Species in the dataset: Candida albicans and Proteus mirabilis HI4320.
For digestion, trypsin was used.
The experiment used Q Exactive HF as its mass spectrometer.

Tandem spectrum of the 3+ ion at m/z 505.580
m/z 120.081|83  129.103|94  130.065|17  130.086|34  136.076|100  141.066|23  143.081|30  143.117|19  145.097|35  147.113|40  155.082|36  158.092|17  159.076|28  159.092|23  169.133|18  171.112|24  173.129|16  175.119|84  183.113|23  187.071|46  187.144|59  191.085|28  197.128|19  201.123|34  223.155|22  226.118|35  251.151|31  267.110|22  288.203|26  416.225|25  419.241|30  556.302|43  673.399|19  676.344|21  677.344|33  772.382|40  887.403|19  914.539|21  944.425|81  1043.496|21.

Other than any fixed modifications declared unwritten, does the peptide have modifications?
Yes, the peptide bears deamidation on N8.

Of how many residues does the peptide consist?
Length: 14 residues.

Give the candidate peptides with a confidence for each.
  ATIGEVGN(deam)SEHMLR - confident, 99%

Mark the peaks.
175.119 (y1); 288.203 (y2); 419.241 (y3); 556.302 (y4); 772.382 (y6); 887.403 (y7); 944.425 (y8); 1043.496 (y9); 158.092 (y1-NH3); 155.082 (b2-H2O); 145.097 (a2)

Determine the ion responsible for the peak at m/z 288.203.
m/z 288.203: y2, the last 2 residues (LR), charge 1+.

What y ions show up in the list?
y1, y2, y3, y4, y6, y7, y8 and y9.

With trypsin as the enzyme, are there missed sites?
The peptide contains none.

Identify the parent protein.
Large ribosomal subunit protein uL2 (rplB, B4F1I7, Proteus mirabilis), residues 190 to 203.